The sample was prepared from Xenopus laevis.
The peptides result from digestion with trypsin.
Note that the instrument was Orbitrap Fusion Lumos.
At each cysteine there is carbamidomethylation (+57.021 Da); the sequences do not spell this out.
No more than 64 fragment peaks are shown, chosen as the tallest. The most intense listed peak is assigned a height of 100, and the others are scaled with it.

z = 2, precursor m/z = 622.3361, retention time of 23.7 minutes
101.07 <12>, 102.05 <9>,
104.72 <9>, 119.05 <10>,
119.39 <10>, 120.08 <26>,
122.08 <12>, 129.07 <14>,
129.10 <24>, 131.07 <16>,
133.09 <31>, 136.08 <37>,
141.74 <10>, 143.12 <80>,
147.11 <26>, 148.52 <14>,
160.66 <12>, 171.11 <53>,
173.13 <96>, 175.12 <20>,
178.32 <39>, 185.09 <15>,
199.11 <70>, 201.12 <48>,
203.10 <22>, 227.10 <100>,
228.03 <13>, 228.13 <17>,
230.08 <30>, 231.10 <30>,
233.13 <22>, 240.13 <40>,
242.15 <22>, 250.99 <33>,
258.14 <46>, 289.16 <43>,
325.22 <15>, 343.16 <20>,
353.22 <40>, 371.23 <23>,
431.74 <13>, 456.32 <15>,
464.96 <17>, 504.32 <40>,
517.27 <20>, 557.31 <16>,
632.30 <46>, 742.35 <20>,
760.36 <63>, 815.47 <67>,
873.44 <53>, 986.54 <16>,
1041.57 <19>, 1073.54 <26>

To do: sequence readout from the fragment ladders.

For precursor m/z 622.3361 and charge 2+: neutral mass 1242.658 Da.

y series, read from the C-terminus, beginning at water plus a proton (19.018):
y1 175.12: +156.10 = R
y2 289.16: +114.04 = N
y4 517.27: +228.11 = tentatively D + L/I, or E + V, or M + P, order unknown
y5 632.30: +115.03 = D
y6 760.36: +128.06 = Q
y7 873.44: +113.08 = L/I
Going from the last y ion to the whole peptide (MH+): 370.22 = residues left unassigned

b ions, from the N-terminus, starting at a proton (1.007):
b2 171.11: +170.10 = tentatively A + V, or G + L/I, order unknown
b3 258.14: +87.03 = S
b4 371.23: +113.09 = L/I

So far the sequence reads [170.10]SLLQD[228.11]NR, with masses in place of the unread parts. Any L could be I.

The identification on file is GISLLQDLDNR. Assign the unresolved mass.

The gap of 170.10 is GI, calculated 170.106.
The gap of 228.11 is LD, calculated 228.111.
Peptide mass: 1242.657 Da (calculated).

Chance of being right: 0.99
Fragment annotation: immonium Q 101.07, a2 143.12, b2 171.11, y1 175.12, b3-H2O 240.13, b3 258.14, y2 289.16, internal LDN 343.16, b4-H2O 353.22, b4 371.23, y4 517.27, y5 632.30, y6-H2O 742.35, y6 760.36, y7 873.44